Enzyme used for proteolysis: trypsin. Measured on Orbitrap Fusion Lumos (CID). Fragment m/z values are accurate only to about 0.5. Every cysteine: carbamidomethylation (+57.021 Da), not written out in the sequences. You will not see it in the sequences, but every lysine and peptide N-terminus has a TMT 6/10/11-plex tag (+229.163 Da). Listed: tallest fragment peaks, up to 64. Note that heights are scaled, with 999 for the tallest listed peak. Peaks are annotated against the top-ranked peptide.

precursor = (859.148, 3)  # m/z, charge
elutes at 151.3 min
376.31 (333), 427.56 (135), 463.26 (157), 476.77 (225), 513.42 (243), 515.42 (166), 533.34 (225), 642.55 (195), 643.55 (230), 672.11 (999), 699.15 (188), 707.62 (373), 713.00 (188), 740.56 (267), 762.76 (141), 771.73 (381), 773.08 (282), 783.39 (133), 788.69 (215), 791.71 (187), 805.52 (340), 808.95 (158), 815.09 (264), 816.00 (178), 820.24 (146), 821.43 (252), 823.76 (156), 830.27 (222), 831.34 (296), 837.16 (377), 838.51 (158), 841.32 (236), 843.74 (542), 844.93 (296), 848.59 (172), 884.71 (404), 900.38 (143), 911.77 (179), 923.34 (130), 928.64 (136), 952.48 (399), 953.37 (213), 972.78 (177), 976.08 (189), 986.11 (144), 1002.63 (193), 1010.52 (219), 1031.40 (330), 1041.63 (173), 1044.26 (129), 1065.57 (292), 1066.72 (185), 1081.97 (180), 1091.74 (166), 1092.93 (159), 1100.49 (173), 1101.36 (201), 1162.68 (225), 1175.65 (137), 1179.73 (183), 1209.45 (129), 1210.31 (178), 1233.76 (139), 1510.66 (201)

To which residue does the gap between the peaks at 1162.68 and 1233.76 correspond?
The match is alanine (A): gap 71.08, residue mass 71.04.

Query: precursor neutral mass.
Evaluating 3 × (m/z − 1.00728) gives 2574.422 Da.

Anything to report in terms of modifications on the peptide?
Negative.

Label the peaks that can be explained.
376.31 is y1 +K | 513.42 is y2 +H | 642.55 is y3 +E | 771.73 is y4 +E | 884.71 is y5 +L | 1162.68 is y7 +MF | 1233.76 is y8 +A | 699.15 is y9(2+) +Y | 1510.66 is y10 +N | 1081.97 is y16(2+) | 515.42 is b3 +IAT | 740.56 is b5 +PQ | 952.48 is b7 +IV | 1065.57 is b8 +I | 1179.73 is b9 +N | 672.11 is b10(2+) +Y | 707.62 is b11(2+) +A | 773.08 is b12(2+) +M | 1091.74 is b17-H2O(2+) | 1031.40 is y15(2+) or y6 | 953.37 is b7 13C | 1066.72 is b8 13C

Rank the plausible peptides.
1) IATPQIVINYAMFLEEHK	0.99

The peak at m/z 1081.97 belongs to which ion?
m/z 1081.97, ion y16(2+), the last 16 residues (TPQIVINYAMFLEEHK), charge 2+.

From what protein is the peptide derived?
Pre-mRNA-splicing factor SYF1 (XAB2, Q9HCS7), residues 515 to 532.

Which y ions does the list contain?
y1, y2, y3, y4, y5, y7, y8, y9, y10 and y16.

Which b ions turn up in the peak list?
b3, b5, b7, b8, b9, b10, b11 and b12.